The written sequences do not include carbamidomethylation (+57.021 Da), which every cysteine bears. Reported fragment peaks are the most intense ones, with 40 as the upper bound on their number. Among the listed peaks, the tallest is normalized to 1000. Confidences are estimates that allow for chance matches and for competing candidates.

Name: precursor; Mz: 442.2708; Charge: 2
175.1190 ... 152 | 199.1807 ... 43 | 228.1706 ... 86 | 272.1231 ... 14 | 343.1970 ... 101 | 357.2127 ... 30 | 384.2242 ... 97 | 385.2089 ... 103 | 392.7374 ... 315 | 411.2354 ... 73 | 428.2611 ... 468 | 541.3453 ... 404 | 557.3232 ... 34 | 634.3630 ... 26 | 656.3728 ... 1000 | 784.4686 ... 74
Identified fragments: y1 +R = 175.1190, y4 +PGV = 428.2611, y5 +L = 541.3453, y6 +D = 656.3728, y7 +K = 784.4686, y7(2+) = 392.7374, b2 +VK = 228.1706, b3 +D = 343.1970, y4-NH3 = 411.2354, y7-NH3(2+) = 384.2242, KDL internal = 357.2127
Best hit: VKDLPGVR [high, 90%]
Mods: none
Chemical formula: C39H70N12O11
Calculated mass: 882.5287 Da
Precursor mass error: -1.9 ppm
Explained intensity: 93%
Cleavages seen: 5 of 7
Observed mass: 882.527 Da
Stretches of unproven order: P5-V7

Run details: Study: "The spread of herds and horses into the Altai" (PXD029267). Conditions of this sample: organism: Homo sapiens; material: dental calculus (ancient). Digestion enzyme: trypsin. The experiment used Q Exactive HF as its mass spectrometer.